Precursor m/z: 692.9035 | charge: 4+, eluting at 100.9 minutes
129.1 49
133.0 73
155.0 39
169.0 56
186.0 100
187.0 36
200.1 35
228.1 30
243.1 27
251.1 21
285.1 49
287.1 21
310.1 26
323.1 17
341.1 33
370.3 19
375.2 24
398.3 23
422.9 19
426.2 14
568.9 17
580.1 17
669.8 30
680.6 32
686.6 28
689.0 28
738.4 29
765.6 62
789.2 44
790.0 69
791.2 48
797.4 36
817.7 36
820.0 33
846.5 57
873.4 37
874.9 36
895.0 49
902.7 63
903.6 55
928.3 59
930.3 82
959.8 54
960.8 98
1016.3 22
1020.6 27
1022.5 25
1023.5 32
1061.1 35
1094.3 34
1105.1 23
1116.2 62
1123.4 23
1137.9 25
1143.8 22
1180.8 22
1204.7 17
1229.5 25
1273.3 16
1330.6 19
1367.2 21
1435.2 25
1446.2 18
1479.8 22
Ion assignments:
y1-H2O: 129.1
b2: 186.0
b3: 285.1
y2: 310.1
b4: 398.3
b9^2+: 426.2
b8: 738.4
y13^2+: 789.2
b16^2+: 817.7
b24^3+: 874.9
b18^2+: 930.3
y16^2+: 959.8
y17^2+: 1016.3
y8: 1022.5
y20^2+: 1137.9
Rank 1: GQVLPAATLLNIVDVELISERVKYK [high]
Elemental formula: C126H214N32O37
Calculated mass: 2767.5848 Da
Error: +0.0 ppm
Explained intensity: 26%
Bond coverage: 12 of 24
Protein match: acetyl-CoA carboxylase (LOC108715603, A0A1L8HZX3)
Residues: 761-785
Protein's organism: Xenopus laevis
Precursor neutral mass: 2767.585 Da

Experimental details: Species of origin: Xenopus laevis. Experimental condition: material: egg extract; extract: biotinylated H3.3 N-terminal tail peptide pull-down, streptavidin beads. The protein sample was treated with trypsin for digestion. Fragmentation: HCD; instrument: Orbitrap Fusion. Low-resolution MS/MS; allow 0.5 m/z on fragment masses.